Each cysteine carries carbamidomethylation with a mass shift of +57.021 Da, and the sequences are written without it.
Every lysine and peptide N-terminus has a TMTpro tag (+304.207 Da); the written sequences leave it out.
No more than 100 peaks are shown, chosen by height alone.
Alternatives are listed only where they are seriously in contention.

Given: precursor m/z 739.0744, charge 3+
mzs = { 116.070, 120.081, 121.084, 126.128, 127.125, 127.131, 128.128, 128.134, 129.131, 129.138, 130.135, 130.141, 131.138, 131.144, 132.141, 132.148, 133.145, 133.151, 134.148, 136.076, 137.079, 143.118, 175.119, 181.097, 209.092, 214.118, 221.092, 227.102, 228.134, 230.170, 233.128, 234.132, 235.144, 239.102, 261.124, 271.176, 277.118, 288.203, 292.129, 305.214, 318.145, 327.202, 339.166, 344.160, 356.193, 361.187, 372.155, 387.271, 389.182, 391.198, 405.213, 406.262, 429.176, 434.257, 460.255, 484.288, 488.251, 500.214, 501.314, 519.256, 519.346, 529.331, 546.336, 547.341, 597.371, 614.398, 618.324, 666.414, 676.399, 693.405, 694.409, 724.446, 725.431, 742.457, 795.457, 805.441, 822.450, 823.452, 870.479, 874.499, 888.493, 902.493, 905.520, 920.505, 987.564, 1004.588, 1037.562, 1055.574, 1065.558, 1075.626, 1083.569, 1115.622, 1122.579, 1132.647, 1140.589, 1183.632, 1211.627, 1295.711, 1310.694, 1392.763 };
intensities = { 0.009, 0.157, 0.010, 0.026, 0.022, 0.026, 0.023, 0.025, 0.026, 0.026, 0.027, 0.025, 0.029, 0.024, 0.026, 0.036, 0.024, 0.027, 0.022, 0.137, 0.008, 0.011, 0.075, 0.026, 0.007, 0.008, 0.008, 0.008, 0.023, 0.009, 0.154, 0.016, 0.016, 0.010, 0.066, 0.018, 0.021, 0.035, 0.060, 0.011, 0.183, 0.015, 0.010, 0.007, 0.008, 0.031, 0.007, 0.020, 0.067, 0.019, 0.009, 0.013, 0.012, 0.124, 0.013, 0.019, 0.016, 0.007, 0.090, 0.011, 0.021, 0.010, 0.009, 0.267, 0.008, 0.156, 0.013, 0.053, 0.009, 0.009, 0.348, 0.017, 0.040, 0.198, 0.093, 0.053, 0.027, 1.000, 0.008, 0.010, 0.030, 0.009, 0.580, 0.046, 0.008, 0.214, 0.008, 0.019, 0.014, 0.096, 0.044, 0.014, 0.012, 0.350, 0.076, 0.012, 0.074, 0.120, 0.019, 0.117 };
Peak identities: 120.081 = imm(F); 121.084 = imm(F) M+1; 126.128 = reporter ion; 127.125 = reporter ion; 127.131 = reporter ion; 128.128 = reporter ion; 128.134 = reporter ion; 129.131 = reporter ion; 129.138 = reporter ion; 130.135 = reporter ion; 130.141 = reporter ion; 131.138 = reporter ion; 131.144 = reporter ion; 132.141 = reporter ion; 132.148 = reporter ion; 133.145 = reporter ion; 133.151 = reporter ion; 134.148 = reporter ion; 136.076 = imm(Y); 137.079 = imm(Y) M+1; 175.119 = y1; 209.092 = int EP-H2O; 214.118 = int NV; 221.092 = int YG; 227.102 = int EP; 228.134 = int IN; 233.128 = int PY-CO; 234.132 = int PY-CO M+1; 261.124 = int PY; 271.176 = y2-NH3; 277.118 = int FE; 288.203 = y2; 292.129 = int YQ; 305.214 = cleaved tag; 318.145 = int PYG; 327.202 = int INV; 356.193 = int QIN; 387.271 = y3; 389.182 = int PYGA; 391.198 = int VYQ; 405.213 = int YQI; 406.262 = a1; 434.257 = b1; 484.288 = y4-NH3; 488.251 = int PYGAV; 501.314 = y4; 519.256 = int YQIN; 519.346 = a2; 529.331 = b2-H2O; 547.341 = b2; 597.371 = y5-NH3; 614.398 = y5; 666.414 = a3; 676.399 = b3-H2O; 694.409 = b3; 725.431 = y6-NH3; 742.457 = y6; 795.457 = a4; 805.441 = b4-H2O; 823.452 = b4; 888.493 = y7-NH3; 902.493 = b5-H2O; 905.520 = y7; 920.505 = b5; 987.564 = y8-NH3; 1004.588 = y8; 1055.574 = a6; 1065.558 = b6-H2O; 1075.626 = y9; 1083.569 = b6; 1115.622 = y10-NH3; 1122.579 = b7-H2O; 1132.647 = y10; 1140.589 = b7; 1183.632 = a8; 1211.627 = b8; 1295.711 = y11; 1310.694 = b9; 1392.763 = y12
Proposed peptide: ELFEPYGAVYQINVLR - confident
Formula: C98[13C]7H160N22[15N]2O28
Monoisotopic mass: 2214.2009 Da
Intensity explained: 96%
Cleavages seen: 15 of 15
Residues the ladder does not order: none

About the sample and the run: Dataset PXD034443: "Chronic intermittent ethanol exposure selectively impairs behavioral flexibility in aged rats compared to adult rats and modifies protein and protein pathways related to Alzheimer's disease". Biological source: Rattus norvegicus. Sample conditions: material: hippocampus; time: young adult (8 weeks old at start); tmt mix: ethanol gavage and water gavage rats; fraction: 8. Proteins were proteolysed with trypsin. These spectra were measured on Q Exactive HF.